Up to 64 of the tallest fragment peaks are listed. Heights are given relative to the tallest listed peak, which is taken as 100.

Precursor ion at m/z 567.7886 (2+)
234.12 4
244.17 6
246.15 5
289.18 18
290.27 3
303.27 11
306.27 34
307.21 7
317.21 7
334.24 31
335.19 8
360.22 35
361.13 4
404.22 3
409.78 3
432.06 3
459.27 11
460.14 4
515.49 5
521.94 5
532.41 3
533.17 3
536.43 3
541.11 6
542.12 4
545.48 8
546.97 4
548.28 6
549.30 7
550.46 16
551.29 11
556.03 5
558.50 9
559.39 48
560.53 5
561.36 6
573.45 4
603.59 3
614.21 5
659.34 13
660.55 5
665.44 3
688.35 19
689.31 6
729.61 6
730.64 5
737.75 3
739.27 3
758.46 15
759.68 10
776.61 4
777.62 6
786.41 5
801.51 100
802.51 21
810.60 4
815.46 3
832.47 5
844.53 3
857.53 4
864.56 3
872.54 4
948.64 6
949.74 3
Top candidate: WFLDNVGGAR
Est. probability: 0.99
Molecular formula: C52H75N15O14 | Calculated monoisotopic mass: 1133.5618 Da | Precursor mass error: +0.8 ppm | From protein: ATP:glycerol 3-phosphotransferase (glpK, A0AAC9QXP2) | Protein positions: 142-151 | Observed mass: 1133.563 Da
Labelled peaks:
234.12 4 n/a
244.17 6 n/a
246.15 5 y2
289.18 18 n/a
290.27 3 n/a
303.27 11 y3
306.27 34 a2
307.21 7 n/a
317.21 7 n/a
334.24 31 b2
335.19 8 n/a
360.22 35 y4
361.13 4 y4 isotope
404.22 3 n/a
409.78 3 n/a
432.06 3 n/a
459.27 11 y5
460.14 4 y5 isotope
515.49 5 n/a
521.94 5 n/a
532.41 3 n/a
533.17 3 n/a
536.43 3 n/a
541.11 6 n/a
542.12 4 n/a
545.48 8 n/a
546.97 4 n/a
548.28 6 n/a
549.30 7 n/a
550.46 16 n/a
551.29 11 n/a
556.03 5 n/a
558.50 9 n/a
559.39 48 n/a
560.53 5 n/a
561.36 6 n/a
573.45 4 y6
603.59 3 n/a
614.21 5 n/a
659.34 13 b5-NH3
660.55 5 n/a
665.44 3 n/a
688.35 19 y7
689.31 6 y7 isotope
729.61 6 n/a
730.64 5 n/a
737.75 3 n/a
739.27 3 n/a
758.46 15 b6-NH3
759.68 10 n/a
776.61 4 n/a
777.62 6 n/a
786.41 5 n/a
801.51 100 y8
802.51 21 y8 isotope
810.60 4 n/a
815.46 3 b7-NH3
832.47 5 b7
844.53 3 n/a
857.53 4 n/a
864.56 3 n/a
872.54 4 b8-NH3
948.64 6 y9
949.74 3 y9 isotope

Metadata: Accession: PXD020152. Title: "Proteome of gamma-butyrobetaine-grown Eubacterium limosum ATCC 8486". Sample from Eubacterium limosum. Conditions of this sample: strain: ATCC 8486; genome: CP019962.1; material: cells; treatment: gamma-butyrobetaine as growth substrate; dose: 50 mM; medium: defined anaerobic low salt medium. The proteins underwent trypsin digestion. Data acquired on Orbitrap Fusion. Low-resolution MS/MS; allow 0.5 m/z on fragment masses.